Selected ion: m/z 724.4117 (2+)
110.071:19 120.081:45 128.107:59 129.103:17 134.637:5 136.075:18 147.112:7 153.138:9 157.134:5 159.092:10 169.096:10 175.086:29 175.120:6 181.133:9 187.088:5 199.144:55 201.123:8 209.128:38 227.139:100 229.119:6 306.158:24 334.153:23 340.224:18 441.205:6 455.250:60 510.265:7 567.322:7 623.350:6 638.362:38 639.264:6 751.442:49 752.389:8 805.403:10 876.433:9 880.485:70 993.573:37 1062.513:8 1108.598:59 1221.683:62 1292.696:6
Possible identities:
1. (ac)-LALDIEIATYRK (prob. 0.80)
Peak labels: a1 = 128.11; y1-H2O = 129.10; imm Y = 136.08; y1 = 147.11; a2 = 199.14; int(LD-CO) = 201.12; b2-H2O = 209.13; b2 = 227.14; int(LD) = 229.12; b3 = 340.22; b4 = 455.25; y4 = 567.32; y5 = 638.36; y6 = 751.44; y7 = 880.49; y8 = 993.57; y9 = 1108.60; y10 = 1221.68

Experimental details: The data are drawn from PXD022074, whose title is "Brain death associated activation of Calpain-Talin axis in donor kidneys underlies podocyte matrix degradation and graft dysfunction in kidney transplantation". The biological source of the sample is Homo sapiens. The sample: run type: fraction series; material: kidney cortex biopsy, pooled; fraction: gel slice 13. Protease for the digest: trypsin. Data were collected on Q Exactive HF.